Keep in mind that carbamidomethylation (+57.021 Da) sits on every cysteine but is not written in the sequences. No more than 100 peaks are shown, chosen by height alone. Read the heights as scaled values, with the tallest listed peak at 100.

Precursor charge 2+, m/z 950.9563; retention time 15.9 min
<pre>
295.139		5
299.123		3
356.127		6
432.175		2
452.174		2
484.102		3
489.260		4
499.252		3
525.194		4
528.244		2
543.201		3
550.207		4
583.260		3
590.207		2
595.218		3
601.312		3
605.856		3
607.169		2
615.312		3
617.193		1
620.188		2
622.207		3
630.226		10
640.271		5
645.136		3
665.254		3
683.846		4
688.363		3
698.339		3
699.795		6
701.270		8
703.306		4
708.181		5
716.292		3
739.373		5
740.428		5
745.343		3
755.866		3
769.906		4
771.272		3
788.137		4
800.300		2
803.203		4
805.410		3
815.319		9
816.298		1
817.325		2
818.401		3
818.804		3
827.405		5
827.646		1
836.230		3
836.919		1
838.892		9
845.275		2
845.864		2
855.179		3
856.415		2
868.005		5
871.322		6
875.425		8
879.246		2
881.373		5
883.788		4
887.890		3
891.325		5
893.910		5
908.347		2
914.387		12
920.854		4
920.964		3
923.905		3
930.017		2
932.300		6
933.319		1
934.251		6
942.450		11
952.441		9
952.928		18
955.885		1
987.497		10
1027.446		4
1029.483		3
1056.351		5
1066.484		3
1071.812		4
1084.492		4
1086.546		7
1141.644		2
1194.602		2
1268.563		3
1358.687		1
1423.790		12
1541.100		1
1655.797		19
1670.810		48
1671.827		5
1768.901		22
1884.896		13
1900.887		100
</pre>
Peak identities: 489.260: y4+ | 688.363: y6+ +AQ | 987.497: y9+ +LGE | 1358.687: y13+ | 1670.810: y16+ +PSQ | 543.201: b5+ | 630.226: b6+ +S | 701.270: b7+ +A | 815.319: b8+ +N | 914.387: b9+ +V | 1027.446: b10+ +L | 1084.492: b11+ +G | 827.405: b16++ | 856.415: y8-H2O+ | 525.194: b5-H2O+ | 1066.484: b11-H2O+ | 818.401: b16-H2O++ | 875.425: b17-H2O++ | 942.450: precursor-NH3++ | 1900.887: precursor+ | 1671.827: y16+ 13C
ID: DDPSQSANVLGEAQKLND, probability 90%
Explained intensity: 43%; Cleavages seen: 11 of 17; Source protein: Immunoglobulin G-binding protein A (spa, P38507); Protein positions: 70-87; Organism: Staphylococcus aureus; Termini: one end was not made by the enzyme

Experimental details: Sample species: Mus musculus. The study asks whether the RNA-binding protein CPEB1 interacts with the translation machinery and whether this depends on its phosphorylation. C2C12 myoblasts were transfected with mVenus-tagged wild-type CPEB1 or a phospho-dead mutant (T171A, S177A). Lysates were immunoprecipitated with an mVenus antibody or control IgG, and the precipitates were analysed by mass spectrometry to identify interacting proteins. Sample conditions: strain: C2C12; material: myoblast cells; treatment: mVenus antibody immunoprecipitation; time: 48 hours after transfection; medium: DMEM with 10% fetal bovine serum. Peptides were generated by digestion with trypsin. Measured on timsTOF Pro.